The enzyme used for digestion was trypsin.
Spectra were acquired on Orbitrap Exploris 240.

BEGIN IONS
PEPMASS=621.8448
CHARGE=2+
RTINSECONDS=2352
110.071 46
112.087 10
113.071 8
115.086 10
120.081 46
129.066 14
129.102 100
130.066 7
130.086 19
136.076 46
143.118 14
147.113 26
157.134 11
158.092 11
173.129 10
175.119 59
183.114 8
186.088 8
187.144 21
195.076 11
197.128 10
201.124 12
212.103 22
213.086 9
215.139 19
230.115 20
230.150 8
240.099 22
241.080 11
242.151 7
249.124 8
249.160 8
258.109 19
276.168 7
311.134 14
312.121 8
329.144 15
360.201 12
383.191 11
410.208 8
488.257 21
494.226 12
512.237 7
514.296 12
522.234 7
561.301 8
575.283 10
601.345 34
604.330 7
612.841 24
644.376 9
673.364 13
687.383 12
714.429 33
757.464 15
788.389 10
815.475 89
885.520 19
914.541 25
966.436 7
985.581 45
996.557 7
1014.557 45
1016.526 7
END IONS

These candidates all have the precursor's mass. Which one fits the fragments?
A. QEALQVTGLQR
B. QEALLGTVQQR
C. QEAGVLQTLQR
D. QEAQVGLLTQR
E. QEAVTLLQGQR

Choice E, QEAVTLLQGQR.

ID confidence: 99%
Fragment annotation: y1 = 175.119, y3 = 360.201, y4 = 488.257, y5 = 601.345, y6 = 714.429, y7 = 815.475, y8 = 914.541, y9 = 985.581, b2 = 258.109, b3 = 329.144, y1-17 = 158.092, b2-18 = 240.099, b2-17 = 241.080, b3-18 = 311.134, b3-17 = 312.121, b4-18 = 410.208, b5-17 = 512.237, a2 = 230.115, precursor-18^2 = 612.841, imm R-17 = 112.087